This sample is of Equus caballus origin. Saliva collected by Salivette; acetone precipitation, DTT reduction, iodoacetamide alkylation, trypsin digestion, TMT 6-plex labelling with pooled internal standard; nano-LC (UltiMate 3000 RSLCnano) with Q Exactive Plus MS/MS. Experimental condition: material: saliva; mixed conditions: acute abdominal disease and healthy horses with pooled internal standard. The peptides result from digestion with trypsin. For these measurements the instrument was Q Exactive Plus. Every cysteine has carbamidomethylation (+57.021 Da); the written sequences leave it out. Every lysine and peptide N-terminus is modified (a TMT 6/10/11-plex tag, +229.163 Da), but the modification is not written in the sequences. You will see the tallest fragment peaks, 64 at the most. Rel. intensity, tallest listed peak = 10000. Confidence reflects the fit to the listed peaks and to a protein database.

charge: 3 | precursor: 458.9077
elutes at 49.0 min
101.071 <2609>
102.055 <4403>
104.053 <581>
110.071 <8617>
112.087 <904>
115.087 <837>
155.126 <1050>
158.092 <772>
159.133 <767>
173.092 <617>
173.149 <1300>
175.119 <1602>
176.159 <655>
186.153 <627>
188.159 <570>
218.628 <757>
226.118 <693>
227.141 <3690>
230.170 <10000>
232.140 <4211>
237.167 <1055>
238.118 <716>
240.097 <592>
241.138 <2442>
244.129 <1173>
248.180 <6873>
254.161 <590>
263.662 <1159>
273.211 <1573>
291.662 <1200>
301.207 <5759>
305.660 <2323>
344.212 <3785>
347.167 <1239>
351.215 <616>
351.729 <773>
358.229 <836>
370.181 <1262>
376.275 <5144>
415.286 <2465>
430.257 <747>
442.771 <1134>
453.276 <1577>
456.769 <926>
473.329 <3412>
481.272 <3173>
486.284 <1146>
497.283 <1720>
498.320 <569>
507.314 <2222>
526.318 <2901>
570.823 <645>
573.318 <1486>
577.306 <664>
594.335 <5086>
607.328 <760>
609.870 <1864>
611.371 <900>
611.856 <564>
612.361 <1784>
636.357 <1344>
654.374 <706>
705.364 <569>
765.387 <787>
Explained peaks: 376.28: y(1); 507.31: y(2); 254.16: y(2)++; 636.36: y(3); 344.21: b(1); 481.27: b(2); 241.14: b(2)++; 305.66: b(3)++; 370.18: b(4)++; 453.28: a(2); 102.06: immonium E; 104.05: immonium M; 110.07: immonium H; 230.17: cleaved tag
Rank 1: NHEEEMK
Confidence: about even, 60%
Precursor neutral mass: 1373.701 Da